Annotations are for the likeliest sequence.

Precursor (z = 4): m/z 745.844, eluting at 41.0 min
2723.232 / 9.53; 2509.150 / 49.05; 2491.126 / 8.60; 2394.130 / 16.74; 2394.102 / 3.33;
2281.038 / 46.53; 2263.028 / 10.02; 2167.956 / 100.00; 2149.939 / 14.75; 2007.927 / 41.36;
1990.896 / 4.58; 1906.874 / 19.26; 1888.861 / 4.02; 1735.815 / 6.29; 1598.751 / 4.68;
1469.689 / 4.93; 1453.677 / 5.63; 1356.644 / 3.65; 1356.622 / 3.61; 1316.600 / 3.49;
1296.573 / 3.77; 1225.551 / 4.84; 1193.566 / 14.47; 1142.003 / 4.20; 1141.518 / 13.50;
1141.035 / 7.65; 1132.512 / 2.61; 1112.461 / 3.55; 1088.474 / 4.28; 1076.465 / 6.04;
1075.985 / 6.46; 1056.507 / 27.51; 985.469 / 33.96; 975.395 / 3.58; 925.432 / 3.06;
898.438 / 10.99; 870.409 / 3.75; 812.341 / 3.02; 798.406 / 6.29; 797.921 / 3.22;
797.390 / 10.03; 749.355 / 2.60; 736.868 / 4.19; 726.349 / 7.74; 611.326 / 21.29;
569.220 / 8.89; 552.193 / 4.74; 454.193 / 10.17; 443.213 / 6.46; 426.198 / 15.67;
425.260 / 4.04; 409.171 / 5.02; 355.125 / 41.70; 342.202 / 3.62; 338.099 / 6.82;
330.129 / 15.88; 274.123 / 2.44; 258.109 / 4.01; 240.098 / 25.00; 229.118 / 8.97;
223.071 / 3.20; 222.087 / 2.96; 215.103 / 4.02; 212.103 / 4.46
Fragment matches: 425.26 (y(3) +HLR) | 611.33 (y(5) +GE) | 726.35 (y(6) +D) | 797.39 (y(7) +A) | 898.44 (y(8) +T) | 985.47 (y(9) +S) | 1056.51 (y(10) +A) | 1193.57 (y(11) +H) | 1356.62 (y(12) +Y) | 1598.75 (y(14) +EL) | 1735.82 (y(15) +H) | 925.43 (y(16)++ +N) | 1906.87 (y(17) +G) | 2007.93 (y(18) +T) | 2167.96 (y(19) +C(cam)) | 2281.04 (y(20) +I) | 2394.13 (y(21) +I) | 2509.15 (y(22) +D) | 2723.23 (y(24) +DV) | 258.11 (b(2) +EQ) | 1888.86 (y(17)-H2O) | 1990.90 (y(18)-NH3) | 2149.94 (y(19)-H2O) | 2263.03 (y(20)-H2O) | 1132.51 (y(20)-NH3++) | 2491.13 (y(22)-H2O) | 240.10 (b(2)-H2O) | 355.13 (b(3)-H2O) | 454.19 (b(4)-H2O) | 569.22 (b(5)-H2O) | 215.10 (internal DV) | 229.12 (internal DI) | 274.12 (internal IC(cam)) | 330.13 (internal DVD) | 342.20 (internal DII) | 443.21 (internal DVDI)
Candidate peptides:
1. EQDVDIIC(cam)TGNHELYHASTADGEHLR - 99%
Mods: carbamidomethylation on C8
Formula: C124H190N38O46S
Monoisotopic mass: 2979.3417 Da
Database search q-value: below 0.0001
From protein: Calcineurin-like phosphoesterase domain-containing protein (SMACR_01344, A0A8S8ZXE6)
Observed mass: 2979.347 Da

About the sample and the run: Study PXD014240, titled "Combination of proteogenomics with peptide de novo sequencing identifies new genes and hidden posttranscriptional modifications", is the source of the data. The biological material was derived from Sordaria macrospora. Sample details: strain: R19027 (wild type); genotype: wild type; genome: PRJNA391581; material: mycelium; time: 7 days; medium: BMM liquid medium; method: trypsin digestion, pH 8. Digestion enzyme: trypsin.